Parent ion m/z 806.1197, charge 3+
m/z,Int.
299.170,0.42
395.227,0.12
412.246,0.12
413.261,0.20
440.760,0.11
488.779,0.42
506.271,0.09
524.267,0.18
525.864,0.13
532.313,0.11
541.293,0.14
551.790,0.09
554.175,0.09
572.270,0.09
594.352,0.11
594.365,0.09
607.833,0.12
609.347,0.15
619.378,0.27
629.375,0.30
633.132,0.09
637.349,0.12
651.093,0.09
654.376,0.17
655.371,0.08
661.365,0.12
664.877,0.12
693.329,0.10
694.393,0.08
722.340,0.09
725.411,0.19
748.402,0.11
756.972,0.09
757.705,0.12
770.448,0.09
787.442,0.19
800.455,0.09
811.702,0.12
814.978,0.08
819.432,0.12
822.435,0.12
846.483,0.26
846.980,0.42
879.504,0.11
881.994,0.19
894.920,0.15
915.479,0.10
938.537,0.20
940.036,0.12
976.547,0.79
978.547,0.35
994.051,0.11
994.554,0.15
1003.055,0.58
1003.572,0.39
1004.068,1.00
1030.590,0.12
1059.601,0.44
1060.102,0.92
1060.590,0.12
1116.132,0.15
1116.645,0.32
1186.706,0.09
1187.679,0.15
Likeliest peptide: ANLLEIAPHLSAPLPIM[+15.9949]LPVYK, 0.99
PTMs: oxidation on M17
Calculated mass: 2415.3600 Da
Precursor error: -9.4 ppm
Intensity explained: 55%
Bonds covered: 11 of 21
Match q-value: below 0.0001
Protein match: Glycerol-3-phosphate dehydrogenase, mitochondrial (GPD2, P43304)
Location: 145-166
Order taken from the database: A1-N2, P8-S11, P13-L14, I16-M17, L18-K22
Interpreted peaks: 299.170 -> b3 | 395.227 -> b4-NH3 | 412.246 -> b4 | 488.779 -> y8 2+ | 506.271 -> internal PHLSA | 524.267 -> b5-NH3 | 541.293 -> b5 | 619.378 -> y5 | 629.375 -> y11 2+ | 637.349 -> b6-NH3 | 654.376 -> b6 | 655.371 -> b13-H2O 2+ | 725.411 -> b7 | 800.455 -> prec-NH3 3+ | 846.483 -> y15 2+ | 846.980 -> y15 2+ isotope | 879.504 -> y7 | 881.994 -> y16 2+ | 938.537 -> y17 2+ | 976.547 -> y8 | 994.051 -> y18-H2O 2+ | 994.554 -> y18-NH3 2+ | 1003.055 -> y18 2+ | 1059.601 -> y19 2+ | 1060.102 -> y19 2+ isotope | 1116.132 -> y20 2+ | 1186.706 -> y10

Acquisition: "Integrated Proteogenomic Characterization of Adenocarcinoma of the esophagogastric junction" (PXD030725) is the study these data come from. Species of origin: Homo sapiens. Digestion was done with trypsin. Note that the instrument was autoflex.